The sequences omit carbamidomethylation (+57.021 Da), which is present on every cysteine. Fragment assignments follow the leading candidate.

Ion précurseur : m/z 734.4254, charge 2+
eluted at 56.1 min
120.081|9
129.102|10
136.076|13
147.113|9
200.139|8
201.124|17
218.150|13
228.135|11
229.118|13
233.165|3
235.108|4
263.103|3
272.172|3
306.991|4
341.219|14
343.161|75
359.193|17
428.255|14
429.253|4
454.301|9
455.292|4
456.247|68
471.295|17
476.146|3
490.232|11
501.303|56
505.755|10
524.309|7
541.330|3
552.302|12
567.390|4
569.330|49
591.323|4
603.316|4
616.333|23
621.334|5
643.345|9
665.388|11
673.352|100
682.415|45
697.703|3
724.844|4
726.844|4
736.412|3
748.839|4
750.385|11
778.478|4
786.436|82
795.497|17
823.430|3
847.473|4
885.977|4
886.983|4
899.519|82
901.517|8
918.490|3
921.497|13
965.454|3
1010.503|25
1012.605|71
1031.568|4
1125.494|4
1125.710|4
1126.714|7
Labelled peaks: 147.113: y1 +K | 218.150: y2 +A | 501.303: y5 +PSV | 616.333: y6 +D | 673.352: y7 +G | 786.436: y8 +I | 899.519: y9 +L | 1012.605: y10 +L | 229.118: b2 +DI | 343.161: b3 +N | 456.247: b4 +I | 569.330: b5 +L | 682.415: b6 +L | 795.497: b7 +I | 129.102: y1-H2O | 200.139: y2-H2O | 552.302: b5-NH3 | 665.388: b6-NH3 | 778.478: b7-NH3 | 201.124: a2 | 228.135: internal-IN | 341.219: internal-INI | 454.301: internal-INIL
First choice: DINILLIGDPSVAK 0.99
Monoisotopic mass: 1466.8344 Da
Error: +1.2 ppm
Matched intensity: 75%
Backbone bonds with an ion: 10 of 13
From protein: DNA replication licensing factor MCM3 (MCM3, P25205)
Position in protein: 338-351
Protein's organism: Homo sapiens
Stretches of unproven order: D1-I2, P10-V12

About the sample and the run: The material is from Homo sapiens. Acquired with HCD fragmentation.